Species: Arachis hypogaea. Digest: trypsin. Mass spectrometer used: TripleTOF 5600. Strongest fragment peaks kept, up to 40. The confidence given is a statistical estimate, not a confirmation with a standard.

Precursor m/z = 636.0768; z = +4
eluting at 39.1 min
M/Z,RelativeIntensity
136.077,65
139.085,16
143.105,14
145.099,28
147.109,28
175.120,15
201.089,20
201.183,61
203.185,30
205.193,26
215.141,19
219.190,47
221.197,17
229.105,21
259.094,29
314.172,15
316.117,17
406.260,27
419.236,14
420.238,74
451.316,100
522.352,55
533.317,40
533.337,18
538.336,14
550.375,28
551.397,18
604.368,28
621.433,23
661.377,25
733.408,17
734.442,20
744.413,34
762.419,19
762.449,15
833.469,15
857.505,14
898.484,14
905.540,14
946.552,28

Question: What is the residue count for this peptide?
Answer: The peptide is 19 residues long.

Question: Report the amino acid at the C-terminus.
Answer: That is lysine (K).

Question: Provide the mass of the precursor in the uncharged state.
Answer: It is 2540.278 Da, since (m/z − 1.00728) × 4 gives that value.

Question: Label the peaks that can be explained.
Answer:
b1 420.24
y1 451.32
y2 522.35
b2 533.32
b3 604.37
y3 621.43
b4 661.38
b5-H2O 744.41
b5 762.42
b6-H2O 857.51
b7 946.55

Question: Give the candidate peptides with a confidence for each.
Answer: {"[iTRAQ8plex]-DIAGTLAMEEAEDAAQVAK[iTRAQ8plex]": "secure, 99%"}

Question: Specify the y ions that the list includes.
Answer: y1, y2 and y3.

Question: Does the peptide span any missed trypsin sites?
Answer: No missed sites.

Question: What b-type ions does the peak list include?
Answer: b1, b2, b3, b4, b5 and b7.

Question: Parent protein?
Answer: Kinesin motor domain-containing protein (Ahy_A03g011180, A0A445DPX7), residues 1052 to 1070 (not unique: other genes encoding it, 1).